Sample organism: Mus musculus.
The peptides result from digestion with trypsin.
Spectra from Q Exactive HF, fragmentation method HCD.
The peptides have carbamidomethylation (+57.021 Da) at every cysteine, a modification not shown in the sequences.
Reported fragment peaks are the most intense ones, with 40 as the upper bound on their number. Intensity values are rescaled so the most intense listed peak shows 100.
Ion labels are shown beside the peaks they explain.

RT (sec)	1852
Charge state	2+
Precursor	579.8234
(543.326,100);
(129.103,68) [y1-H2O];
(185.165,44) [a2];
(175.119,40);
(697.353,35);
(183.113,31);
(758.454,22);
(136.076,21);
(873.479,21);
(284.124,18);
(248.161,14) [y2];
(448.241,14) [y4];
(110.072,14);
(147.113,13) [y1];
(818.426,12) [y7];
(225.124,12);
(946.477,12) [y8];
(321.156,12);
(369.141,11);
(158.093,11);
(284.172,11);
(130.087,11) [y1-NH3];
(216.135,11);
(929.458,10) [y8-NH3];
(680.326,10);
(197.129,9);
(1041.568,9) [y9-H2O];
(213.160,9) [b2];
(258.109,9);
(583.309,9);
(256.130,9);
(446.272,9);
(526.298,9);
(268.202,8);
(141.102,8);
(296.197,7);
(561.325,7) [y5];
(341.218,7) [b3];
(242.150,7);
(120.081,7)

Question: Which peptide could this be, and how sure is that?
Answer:
1) VLQEQIAETK, 99%

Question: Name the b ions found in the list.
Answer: b2 and b3.

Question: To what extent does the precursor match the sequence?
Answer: m/z calculated: 579.8219. Resulting error: +2.6 ppm.

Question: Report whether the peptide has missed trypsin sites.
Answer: No.